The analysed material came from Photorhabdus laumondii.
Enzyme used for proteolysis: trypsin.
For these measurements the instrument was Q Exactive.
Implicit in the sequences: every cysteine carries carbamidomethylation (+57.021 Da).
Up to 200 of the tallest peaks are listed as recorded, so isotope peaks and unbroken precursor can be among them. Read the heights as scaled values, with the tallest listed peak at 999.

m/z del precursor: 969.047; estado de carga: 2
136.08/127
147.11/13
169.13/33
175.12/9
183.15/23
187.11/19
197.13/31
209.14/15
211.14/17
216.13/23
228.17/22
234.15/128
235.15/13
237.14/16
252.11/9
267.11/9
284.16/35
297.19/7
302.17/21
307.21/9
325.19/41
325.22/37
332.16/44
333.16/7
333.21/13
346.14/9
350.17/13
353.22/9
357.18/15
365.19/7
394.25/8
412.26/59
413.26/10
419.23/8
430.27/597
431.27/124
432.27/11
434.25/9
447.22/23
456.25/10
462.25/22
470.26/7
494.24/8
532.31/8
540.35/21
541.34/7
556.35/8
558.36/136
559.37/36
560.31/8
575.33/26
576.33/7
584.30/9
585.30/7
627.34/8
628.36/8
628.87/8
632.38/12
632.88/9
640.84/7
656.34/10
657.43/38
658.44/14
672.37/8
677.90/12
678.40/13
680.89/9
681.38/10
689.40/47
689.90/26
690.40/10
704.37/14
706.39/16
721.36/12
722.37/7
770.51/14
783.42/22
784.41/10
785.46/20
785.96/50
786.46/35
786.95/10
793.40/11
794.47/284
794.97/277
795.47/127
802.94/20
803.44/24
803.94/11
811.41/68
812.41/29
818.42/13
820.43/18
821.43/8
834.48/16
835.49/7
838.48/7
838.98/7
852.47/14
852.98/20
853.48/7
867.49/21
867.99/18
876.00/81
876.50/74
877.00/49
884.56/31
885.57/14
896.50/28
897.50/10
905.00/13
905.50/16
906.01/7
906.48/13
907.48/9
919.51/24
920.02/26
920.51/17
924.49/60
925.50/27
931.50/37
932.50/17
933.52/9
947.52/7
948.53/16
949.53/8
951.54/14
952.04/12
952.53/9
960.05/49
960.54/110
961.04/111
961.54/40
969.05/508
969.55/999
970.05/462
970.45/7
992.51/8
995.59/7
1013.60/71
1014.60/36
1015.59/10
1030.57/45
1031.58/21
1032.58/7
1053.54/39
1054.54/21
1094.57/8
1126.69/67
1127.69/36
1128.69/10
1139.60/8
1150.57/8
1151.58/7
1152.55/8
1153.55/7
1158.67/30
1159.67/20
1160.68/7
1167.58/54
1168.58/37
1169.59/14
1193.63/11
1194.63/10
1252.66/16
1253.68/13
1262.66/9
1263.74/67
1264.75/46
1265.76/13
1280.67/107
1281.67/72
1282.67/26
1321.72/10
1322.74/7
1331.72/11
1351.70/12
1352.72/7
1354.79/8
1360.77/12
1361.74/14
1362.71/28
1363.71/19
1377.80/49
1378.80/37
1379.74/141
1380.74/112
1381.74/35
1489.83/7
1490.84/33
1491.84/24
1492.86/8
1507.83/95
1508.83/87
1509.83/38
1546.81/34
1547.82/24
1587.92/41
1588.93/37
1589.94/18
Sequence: VSYPINHIENIVKPVSK (prob. 0.99)
Theoretical neutral mass: 1936.0782 Da; Explained intensity: 89%; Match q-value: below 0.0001; Protein's organism: Photorhabdus laumondii; Order not shown by the fragments: none
Peak annotations:
Imm-Y	136.08
y1	147.11
PV-CO internal	169.13
PI-CO internal	183.15
b2	187.11
PV internal	197.13
PI internal	211.14
y2-H2O	216.13
VK internal	228.17
y2	234.15
y2 13C	235.15
NH internal	252.11
PVS internal	284.16
PIN internal	325.19
VKP internal	325.22
b3-H2O	332.16
b3-H2O 13C	333.16
y3	333.21
b3	350.17
IEN internal	357.18
INH internal	365.19
y4-H2O	412.26
y4-H2O 13C	413.26
a4	419.23
y4	430.27
y4 13C	431.27
y4 13C2	432.27
b4	447.22
ENIV internal	456.25
PINH internal	462.25
IENI internal	470.26
NHIE internal	494.24
a5	532.31
y5-H2O	540.35
y5	558.36
y5 13C	559.37
b5	560.31
PINHI internal	575.33
PINHI internal 13C	576.33
b10 2+	584.30
y11 2+	632.38
y11 2+ 13C	632.88
b11 2+	640.84
b6-H2O	656.34
y6	657.43
y6 13C	658.44
y12-NH3 2+	680.89
y12-NH3 2+ 13C	681.38
y12 2+	689.40
y12 2+ 13C	689.90
y12 2+ 13C2	690.40
PINHIE internal	704.37
y7	770.51
a7	783.42
a7 13C	784.41
y14-H2O 2+	785.46
y14-NH3 2+	785.96
y14-NH3 2+ 13C	786.46
y14-NH3 2+ 13C2	786.95
b7-H2O	793.40
y14 2+	794.47
y14 2+ 13C	794.97
y14 2+ 13C2	795.47
b14 2+	802.94
b14 2+ 13C	803.44
b14 2+ 13C2	803.94
b7	811.41
b7 13C	812.41
b15 2+	852.47
b15 2+ 13C	852.98
b15 2+ 13C2	853.48
y15-NH3 2+	867.49
y15-NH3 2+ 13C	867.99
y15 2+	876.00
y15 2+ 13C	876.50
y15 2+ 13C2	877.00
y8	884.56
y8 13C	885.57
a8	896.50
a8 13C	897.50
b8-H2O	906.48
b8-H2O 13C	907.48
y16 2+	919.51
y16 2+ 13C	920.02
y16 2+ 13C2	920.51
b8	924.49
b8 13C	925.50
precursor-H2O 2+	960.05
precursor-NH3 2+	960.54
precursor-NH3 2+ 13C	961.04
precursor-NH3 2+ 13C2	961.54
precursor 2+	969.05
precursor 2+ 13C	969.55
precursor 2+ 13C2	970.05
y9-H2O	995.59
y9	1013.60
y9 13C	1014.60
b9	1053.54
b9 13C	1054.54
y10	1126.69
y10 13C	1127.69
y10 13C2	1128.69
a10	1139.60
b10	1167.58
b10 13C	1168.58
b10 13C2	1169.59
a11	1252.66
a11 13C	1253.68
b11-H2O	1262.66
y11	1263.74
y11 13C	1264.75
y11 13C2	1265.76
b11	1280.67
b11 13C	1281.67
b11 13C2	1282.67
y12-NH3	1360.77
b12-NH3	1362.71
b12-NH3 13C	1363.71
y12	1377.80
y12 13C	1378.80
b12	1379.74
b12 13C	1380.74
b12 13C2	1381.74
b13	1507.83
b13 13C	1508.83
b13 13C2	1509.83
y14	1587.92
y14 13C	1588.93
y14 13C2	1589.94